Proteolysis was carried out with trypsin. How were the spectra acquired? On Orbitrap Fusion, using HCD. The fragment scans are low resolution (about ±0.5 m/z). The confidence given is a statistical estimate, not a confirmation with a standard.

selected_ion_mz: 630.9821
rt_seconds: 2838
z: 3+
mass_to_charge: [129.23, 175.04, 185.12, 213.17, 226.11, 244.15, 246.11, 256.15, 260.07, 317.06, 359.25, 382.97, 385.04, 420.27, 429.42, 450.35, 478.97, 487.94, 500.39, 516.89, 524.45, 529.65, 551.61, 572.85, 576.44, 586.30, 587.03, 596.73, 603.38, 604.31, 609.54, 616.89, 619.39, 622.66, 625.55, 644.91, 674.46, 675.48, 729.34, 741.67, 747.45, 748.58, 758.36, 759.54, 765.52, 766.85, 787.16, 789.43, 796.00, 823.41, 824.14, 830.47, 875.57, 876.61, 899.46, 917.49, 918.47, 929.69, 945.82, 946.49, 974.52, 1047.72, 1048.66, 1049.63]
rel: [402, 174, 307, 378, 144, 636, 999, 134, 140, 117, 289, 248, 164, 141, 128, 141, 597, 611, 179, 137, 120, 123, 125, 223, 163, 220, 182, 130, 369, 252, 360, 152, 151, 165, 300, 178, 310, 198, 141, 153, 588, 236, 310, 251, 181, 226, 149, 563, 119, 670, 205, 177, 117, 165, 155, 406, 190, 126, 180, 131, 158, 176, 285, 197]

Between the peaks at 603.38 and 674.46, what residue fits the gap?
It works out to 71.08, which fits alanine (A) (residue mass 71.04).

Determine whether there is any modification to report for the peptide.
Nope.

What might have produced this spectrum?
VRDGGFDKVQDAIEDAR - 0.99

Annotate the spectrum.
175.04,y1+
246.11,y2+
603.38,y5+
674.46,y6+
789.43,y7+
917.49,y8+
572.85,y10++
256.15,b2+
747.45,b7+
875.57,b8+
974.52,b9+
487.94,b9++
609.54,b11++
644.91,b12++
823.41,b15++
586.30,y5-NH3+
899.46,y8-H2O+
729.34,b7-H2O+
429.42,b8-H2O++
478.97,b9-H2O++
748.58,b7+ iso1
918.47,y8+ iso1

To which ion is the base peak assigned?
The m/z 246.11 peak is y2+, meaning the last 2 residues (AR), charge 1+.